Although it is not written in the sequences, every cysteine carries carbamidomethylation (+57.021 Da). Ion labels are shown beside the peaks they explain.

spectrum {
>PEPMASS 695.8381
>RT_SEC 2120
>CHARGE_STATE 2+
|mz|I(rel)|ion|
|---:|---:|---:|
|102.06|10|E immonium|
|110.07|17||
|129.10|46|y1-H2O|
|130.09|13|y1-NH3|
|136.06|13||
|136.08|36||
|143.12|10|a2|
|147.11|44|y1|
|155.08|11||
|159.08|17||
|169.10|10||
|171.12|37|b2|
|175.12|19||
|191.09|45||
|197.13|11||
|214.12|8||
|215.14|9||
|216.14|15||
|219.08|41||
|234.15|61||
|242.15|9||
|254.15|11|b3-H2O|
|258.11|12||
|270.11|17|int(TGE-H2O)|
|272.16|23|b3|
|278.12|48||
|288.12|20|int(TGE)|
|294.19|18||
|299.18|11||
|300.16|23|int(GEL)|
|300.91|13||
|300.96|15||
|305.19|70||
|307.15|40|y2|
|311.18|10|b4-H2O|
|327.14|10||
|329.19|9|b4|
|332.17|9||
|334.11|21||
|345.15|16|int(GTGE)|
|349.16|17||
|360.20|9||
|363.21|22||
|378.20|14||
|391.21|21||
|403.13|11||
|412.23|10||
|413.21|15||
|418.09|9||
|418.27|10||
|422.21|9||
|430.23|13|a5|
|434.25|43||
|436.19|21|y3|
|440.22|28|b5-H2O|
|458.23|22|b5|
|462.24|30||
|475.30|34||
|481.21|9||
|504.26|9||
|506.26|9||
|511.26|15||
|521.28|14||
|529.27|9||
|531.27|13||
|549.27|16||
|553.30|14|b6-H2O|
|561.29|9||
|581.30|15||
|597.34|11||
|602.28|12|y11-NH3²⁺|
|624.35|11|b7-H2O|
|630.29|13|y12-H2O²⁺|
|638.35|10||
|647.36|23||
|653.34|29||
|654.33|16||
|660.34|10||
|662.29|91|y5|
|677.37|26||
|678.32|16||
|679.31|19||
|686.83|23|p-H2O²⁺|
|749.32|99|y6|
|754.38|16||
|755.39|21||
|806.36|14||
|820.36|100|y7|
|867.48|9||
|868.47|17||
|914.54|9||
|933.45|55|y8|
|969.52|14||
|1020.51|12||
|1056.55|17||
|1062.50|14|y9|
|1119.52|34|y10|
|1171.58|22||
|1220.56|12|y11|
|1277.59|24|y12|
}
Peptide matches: {"IGTGELASPEECK": "99%"}
Error: +12.3 ppm; Backbone bonds with an ion: 11 of 12; Precursor neutral mass: 1389.662 Da; Residues whose order the peaks leave open: P9-E10

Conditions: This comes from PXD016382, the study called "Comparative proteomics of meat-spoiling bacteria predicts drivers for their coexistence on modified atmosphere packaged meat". Sample conditions: material: bacterial cells; medium: meat simulation medium; time: exponential growth phase. Cleaved with trypsin. Fragmentation: HCD; instrument: Q Exactive HF-X.